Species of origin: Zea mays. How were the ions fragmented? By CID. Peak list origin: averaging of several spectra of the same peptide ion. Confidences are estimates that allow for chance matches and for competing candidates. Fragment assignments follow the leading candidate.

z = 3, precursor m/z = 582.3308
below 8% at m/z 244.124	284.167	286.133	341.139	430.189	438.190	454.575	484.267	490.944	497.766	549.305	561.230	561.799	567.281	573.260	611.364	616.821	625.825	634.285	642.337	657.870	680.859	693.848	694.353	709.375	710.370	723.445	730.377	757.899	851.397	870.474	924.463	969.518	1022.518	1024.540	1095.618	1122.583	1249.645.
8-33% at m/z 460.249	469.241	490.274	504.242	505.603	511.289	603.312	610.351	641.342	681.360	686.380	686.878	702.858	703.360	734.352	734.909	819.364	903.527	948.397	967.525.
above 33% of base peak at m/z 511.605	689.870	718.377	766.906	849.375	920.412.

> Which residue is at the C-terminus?
Lysine (K).

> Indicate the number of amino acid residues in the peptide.
It contains 16 residues.

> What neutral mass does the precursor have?
The expression (m/z − 1.00728) × 3 evaluates to 1743.971 Da.

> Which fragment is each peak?
* 284.167 = y2
* 511.289 = y4
* 610.351 = y5
* 723.445 = y6
* 870.474 = y7
* 967.525 = y8
* 484.267 = y8(2+)
* 1095.618 = y9
* 641.342 = y11(2+)
* 689.870 = y12(2+)
* 718.377 = y13(2+)
* 766.906 = y14(2+)
* 511.605 = y14(3+)
* 549.305 = y15(3+)
* 1022.518 = b10
* 903.527 = y8-64
* 657.870 = y12-64(2+)
* 680.859 = y12-18(2+)
* 681.360 = y12-17(2+)
* 686.380 = y13-64(2+)
* 709.375 = y13-18(2+)
* 734.909 = y14-64(2+)
* 757.899 = y14-18(2+)
* 341.139 = internal GPGE
* 438.190 = internal PGPGE
* 611.364 = y5 isotope
* 686.878 = y13-64(2+) isotope

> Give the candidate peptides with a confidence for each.
VIPGPGEKPM[+15.9949]IVVQHK
Match confidence: 99%